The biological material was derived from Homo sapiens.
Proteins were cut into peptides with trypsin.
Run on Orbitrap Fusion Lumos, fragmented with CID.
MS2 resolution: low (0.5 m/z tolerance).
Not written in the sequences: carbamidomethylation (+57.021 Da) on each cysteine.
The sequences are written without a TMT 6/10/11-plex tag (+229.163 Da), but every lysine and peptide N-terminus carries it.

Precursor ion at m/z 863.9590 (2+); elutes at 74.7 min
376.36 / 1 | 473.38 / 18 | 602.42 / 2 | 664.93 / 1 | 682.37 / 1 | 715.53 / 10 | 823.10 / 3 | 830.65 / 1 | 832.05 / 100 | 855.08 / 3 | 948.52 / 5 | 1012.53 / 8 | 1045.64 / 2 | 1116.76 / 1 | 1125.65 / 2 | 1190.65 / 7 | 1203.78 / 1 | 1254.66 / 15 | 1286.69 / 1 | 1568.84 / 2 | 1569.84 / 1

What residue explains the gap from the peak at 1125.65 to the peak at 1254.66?
Measured gap 129.01 versus residue mass 129.04: a match to glutamate (E).

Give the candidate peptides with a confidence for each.
FM(+15.99)SASQDLEPK, 0.99

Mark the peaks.
- 376.36: y1
- 473.38: y2
- 602.42: y3
- 682.37: b4
- 715.53: y4
- 855.08: parent-18^2+
- 1012.53: b7
- 1045.64: y7
- 1125.65: b8
- 1254.66: b9

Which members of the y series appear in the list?
y1, y2, y3, y4 and y7.

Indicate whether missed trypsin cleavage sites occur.
No missed cleavages.